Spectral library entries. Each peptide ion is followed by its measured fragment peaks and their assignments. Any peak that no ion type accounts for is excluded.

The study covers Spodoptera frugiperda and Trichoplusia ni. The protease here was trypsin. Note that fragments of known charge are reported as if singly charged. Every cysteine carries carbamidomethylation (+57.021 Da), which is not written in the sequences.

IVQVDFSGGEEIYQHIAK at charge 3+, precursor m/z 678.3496
1. 120.08[35.1] [F immonium]
2. 129.10[5.3] [y1-18]
3. 136.08[14.8] [Y immonium]
4. 147.11[17.1] [y1]
5. 185.17[100.0] [a2]
6. 200.14[30.6] [y2-18]
7. 213.16[42.7] [b2]
8. 218.15[20.4] [y2]
9. 228.13[40.6] [int. VQ]
10. 235.11[26.1] [int. FS]
11. 249.16[16.1] [int. IY-28]
12. 263.10[6.1] [int. DF]
13. 277.15[7.2] [int. IY]
14. 331.12[5.2] [int. SGGE]
15. 331.24[8.7] [y3]
16. 341.22[35.4] [b3]
17. 343.16[8.0] [int. QVD]
18. 350.14[5.1] [int. DFS]
19. 429.19[6.2] [int. YQH]
20. 468.29[36.9] [y4]
21. 579.33[4.4] [y5-17]
22. 596.35[8.4] [y5]
23. 622.82[7.5] [y11^2+]
24. 759.42[92.6] [y6]
25. 797.39[14.3] [y14^2+]
26. 829.41[6.0] [b8-17]
27. 846.91[17.8] [y15^2+]
28. 872.50[31.8] [y7]
29. 1001.54[28.6] [y8]
30. 1130.59[7.5] [y9]
31. 1187.61[45.8] [y10]
32. 1244.62[62.1] [y11]
33. 1331.66[97.9] [y12]
34. 1478.73[14.8] [y13]
35. 1593.76[31.7] [y14]
36. 1802.87[40.6] [y16-18]
Match probability: 99%